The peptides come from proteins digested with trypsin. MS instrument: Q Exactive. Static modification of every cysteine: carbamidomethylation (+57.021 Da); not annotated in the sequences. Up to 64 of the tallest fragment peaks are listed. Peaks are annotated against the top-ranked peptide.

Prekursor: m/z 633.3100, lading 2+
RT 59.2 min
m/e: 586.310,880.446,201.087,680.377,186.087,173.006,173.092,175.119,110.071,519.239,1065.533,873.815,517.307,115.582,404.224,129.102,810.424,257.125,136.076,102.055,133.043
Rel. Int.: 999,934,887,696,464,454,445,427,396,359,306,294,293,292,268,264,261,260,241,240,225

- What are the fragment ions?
  175.119,y1
404.224,y3
517.307,y4
680.377,y5
880.446,y7
1065.533,y9
201.087,b2
173.092,a2
186.087,internal GQ
257.125,internal GQA
102.055,imm(E)
136.076,imm(Y)

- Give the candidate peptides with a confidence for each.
  AEGQAEYLQTR (0.99)

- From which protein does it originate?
  Succinate dehydrogenase [ubiquinone] iron-sulfur subunit, mitochondrial (SDH1, B8BYI4, Thalassiosira pseudonana), residues 131 to 141.

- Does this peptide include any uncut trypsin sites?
  Count: 0.

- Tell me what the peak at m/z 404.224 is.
  m/z 404.224: y3, the last 3 residues (QTR), charge 1+.

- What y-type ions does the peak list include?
  y1, y3, y4, y5, y7 and y9.